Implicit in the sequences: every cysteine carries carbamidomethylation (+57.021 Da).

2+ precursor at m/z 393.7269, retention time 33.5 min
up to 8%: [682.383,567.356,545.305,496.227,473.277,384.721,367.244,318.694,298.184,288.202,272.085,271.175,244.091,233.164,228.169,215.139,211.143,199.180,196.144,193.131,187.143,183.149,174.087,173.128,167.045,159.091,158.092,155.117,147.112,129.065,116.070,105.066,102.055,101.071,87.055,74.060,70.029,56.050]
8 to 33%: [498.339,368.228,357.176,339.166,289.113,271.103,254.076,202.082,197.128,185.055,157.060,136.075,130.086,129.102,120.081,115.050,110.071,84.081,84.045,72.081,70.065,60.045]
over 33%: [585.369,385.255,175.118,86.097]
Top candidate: SNSLPLR, 0.99
Modified residues: none
Elemental formula: C33H59N11O11
Error: -0.4 ppm
Share of listed intensity explained: 62%
Source protein: PLXNA (MEDL_1020, A0A8S3PQ76)
Residues: 1336-1342
Organism: Mytilus edulis
Neutral mass: 785.439 Da
Annotation: a1 at 60.045, immonium P at 70.065, immonium L/I at 86.097, immonium N at 87.055, y1-NH3 at 158.092, a2 at 174.087, y1 at 175.118, LP-CO internal at 183.149, b2-NH3 at 185.055, b2 at 202.082, LP internal at 211.143, b3-H2O at 271.103, y2-NH3 at 271.175, b3-NH3 at 272.085, y2 at 288.202, b3 at 289.113, y3-H2O at 367.244, y3-NH3 at 368.228, prec-H2O++ at 384.721, y3 at 385.255, y4 at 498.339, y5-H2O at 567.356, y5 at 585.369, y6-NH3 at 682.383

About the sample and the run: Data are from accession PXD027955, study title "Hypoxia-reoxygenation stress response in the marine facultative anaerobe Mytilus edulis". Organism: Mytilus edulis. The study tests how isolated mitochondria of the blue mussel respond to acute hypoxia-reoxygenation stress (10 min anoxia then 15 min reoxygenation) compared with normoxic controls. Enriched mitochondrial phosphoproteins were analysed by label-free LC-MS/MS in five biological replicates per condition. Cleaved with trypsin. Instrument = Q Exactive.